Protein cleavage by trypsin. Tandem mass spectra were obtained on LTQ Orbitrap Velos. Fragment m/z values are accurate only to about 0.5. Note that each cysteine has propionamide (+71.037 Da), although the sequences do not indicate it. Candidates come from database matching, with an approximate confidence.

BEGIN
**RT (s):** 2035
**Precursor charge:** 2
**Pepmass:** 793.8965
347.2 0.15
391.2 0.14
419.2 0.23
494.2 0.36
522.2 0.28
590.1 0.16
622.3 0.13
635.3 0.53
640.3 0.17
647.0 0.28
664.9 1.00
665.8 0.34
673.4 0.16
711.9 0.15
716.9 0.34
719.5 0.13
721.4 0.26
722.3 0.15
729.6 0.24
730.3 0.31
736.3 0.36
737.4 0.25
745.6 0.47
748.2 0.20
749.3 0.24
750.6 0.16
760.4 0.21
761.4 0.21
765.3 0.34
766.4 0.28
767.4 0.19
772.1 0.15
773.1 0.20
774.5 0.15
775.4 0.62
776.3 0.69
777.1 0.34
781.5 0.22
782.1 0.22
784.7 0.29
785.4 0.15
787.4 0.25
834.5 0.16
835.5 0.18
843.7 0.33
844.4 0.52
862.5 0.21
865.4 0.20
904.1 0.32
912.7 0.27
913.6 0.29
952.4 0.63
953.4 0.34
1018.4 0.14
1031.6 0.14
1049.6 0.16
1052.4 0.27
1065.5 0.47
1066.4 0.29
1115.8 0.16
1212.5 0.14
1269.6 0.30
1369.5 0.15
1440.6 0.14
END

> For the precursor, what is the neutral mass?
Evaluating 2 × (m/z − 1.00728) gives 1585.778 Da.

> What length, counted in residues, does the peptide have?
14 amino acid residues.

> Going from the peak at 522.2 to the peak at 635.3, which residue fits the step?
With a residue mass of 113.1, leucine or isoleucine (L/I) matches the gap of 113.1.

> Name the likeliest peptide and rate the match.
  PGYGFLSENKEFAK | 0.99

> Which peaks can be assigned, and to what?
952.4 [y8] | 635.3 [b6] | 745.6 [y13^2+] | 1065.5 [y9] | 494.2 [y4] | 736.3 [y6] | 716.9 [y12^2+] | 953.4 [y8 iso1] | 1269.6 [y11] | 784.7 [precursor-H2O^2+] | 1066.4 [y9 iso1] | 522.2 [b5] | 865.4 [y7] | 347.2 [a4 or y3-H2O] | 1369.5 [b12] | 1212.5 [y10] | 1440.6 [b13] | 622.3 [y5]

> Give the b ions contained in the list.
b5, b6, b12 and b13.